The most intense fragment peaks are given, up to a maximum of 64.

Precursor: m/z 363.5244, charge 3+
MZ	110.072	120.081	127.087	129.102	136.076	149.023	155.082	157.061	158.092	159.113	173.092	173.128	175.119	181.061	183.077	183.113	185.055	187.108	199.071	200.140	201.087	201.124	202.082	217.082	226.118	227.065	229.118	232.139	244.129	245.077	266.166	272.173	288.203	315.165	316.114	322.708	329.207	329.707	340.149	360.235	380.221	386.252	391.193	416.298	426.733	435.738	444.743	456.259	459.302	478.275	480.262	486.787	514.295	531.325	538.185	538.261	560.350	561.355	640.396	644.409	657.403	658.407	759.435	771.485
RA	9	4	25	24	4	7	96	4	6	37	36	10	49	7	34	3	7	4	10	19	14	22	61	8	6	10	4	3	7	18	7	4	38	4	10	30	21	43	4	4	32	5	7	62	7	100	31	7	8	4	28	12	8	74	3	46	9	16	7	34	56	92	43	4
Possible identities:
- (ac)-SAEDLDKLR, 99%
Monoisotopic mass: 1087.5510 Da
Bond coverage: 8 of 8
Precursor neutral mass: 1087.551 Da
Interpreted peaks: 175.119: y1 +R | 288.203: y2 +L | 416.298: y3 +K | 531.325: y4 +D | 266.166: y4++ | 644.409: y5 +L | 322.708: y5++ | 759.435: y6 +D | 380.221: y6++ | 444.743: y7++ +E | 480.262: y8++ +A | 201.087: b2 +(ac)-SA | 158.092: y1-NH3 | 200.140: y3-NH3++ | 514.295: y4-NH3 | 435.738: y7-H2O++ | 183.077: b2-H2O | 173.092: a2 | 201.124: internal-DL-CO | 217.082: internal-ED-CO | 227.065: internal-ED-H2O | 229.118: internal-DL | 244.129: internal-DK | 245.077: internal-ED | 316.114: internal-AED

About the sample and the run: Source species: Homo sapiens. Enzyme: trypsin. How were the ions fragmented? By HCD.